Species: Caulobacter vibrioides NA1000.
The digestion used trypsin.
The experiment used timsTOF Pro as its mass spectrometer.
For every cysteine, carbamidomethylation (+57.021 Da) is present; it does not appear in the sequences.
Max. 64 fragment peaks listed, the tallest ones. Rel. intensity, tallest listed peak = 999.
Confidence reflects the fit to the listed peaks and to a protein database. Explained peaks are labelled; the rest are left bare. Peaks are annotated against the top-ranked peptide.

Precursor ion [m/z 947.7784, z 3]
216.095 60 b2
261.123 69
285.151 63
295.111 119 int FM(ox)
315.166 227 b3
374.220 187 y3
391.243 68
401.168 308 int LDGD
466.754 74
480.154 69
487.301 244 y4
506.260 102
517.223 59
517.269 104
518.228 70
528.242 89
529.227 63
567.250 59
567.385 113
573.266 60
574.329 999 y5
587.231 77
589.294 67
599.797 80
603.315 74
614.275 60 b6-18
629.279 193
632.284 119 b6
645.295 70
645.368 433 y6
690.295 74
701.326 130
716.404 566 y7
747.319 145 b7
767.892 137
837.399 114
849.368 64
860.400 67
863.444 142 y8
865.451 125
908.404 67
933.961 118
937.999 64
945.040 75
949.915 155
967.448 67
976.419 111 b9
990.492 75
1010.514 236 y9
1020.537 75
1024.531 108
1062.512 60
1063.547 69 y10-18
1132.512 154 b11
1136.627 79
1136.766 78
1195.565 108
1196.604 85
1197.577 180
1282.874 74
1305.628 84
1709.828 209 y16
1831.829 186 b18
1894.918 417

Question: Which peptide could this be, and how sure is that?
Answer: {"TNVETSDTQGVLDGDLDAFM(ox)AASLAQR": "99%"}

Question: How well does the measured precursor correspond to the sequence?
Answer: The error is 0.0 ppm, given a calculated m/z of 947.7784.

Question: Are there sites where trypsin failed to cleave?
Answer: No.

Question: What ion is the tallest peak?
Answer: The ion at m/z 574.329 is y5, corresponding to the last 5 residues (SLAQR), charge 1+.